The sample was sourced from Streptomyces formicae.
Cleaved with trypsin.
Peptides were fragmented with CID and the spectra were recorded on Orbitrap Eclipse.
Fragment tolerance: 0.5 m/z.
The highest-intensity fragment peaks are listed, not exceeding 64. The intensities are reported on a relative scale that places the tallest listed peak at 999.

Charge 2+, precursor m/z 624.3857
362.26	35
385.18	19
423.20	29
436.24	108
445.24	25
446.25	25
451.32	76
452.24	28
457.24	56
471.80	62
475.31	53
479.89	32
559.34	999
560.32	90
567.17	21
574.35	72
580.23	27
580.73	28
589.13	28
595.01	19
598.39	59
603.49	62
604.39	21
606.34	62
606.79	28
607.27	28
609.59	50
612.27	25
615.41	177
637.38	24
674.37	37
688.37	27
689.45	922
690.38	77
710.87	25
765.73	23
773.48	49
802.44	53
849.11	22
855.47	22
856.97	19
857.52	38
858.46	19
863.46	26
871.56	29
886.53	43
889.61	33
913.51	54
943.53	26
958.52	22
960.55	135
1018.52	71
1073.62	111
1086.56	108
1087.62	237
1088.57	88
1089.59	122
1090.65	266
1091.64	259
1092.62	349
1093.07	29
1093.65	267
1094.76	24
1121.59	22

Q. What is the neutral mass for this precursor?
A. It comes to 1246.757 Da, via (m/z − 1.00728) × 2.

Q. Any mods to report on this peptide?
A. Yes, the peptide bears a TMTpro tag on the N-terminus.

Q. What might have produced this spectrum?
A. (tmtpro)-GLVDLSAIR
Conf.: 0.99

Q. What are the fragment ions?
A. {"559.34": "y5", "689.45": "b4", "615.41": "p-18^2", "960.55": "b7", "1073.62": "b8", "560.32": "y5 13C", "690.38": "b4 13C", "574.35": "b3", "457.24": "b2-18", "802.44": "b5", "475.31": "b2", "773.48": "y7", "886.53": "y8", "674.37": "y6", "362.26": "b1", "889.61": "b6", "871.56": "b6-18"}

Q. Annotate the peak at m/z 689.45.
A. The ion b4 accounts for m/z 689.45: the first 4 residues (GLVD), charge 1+.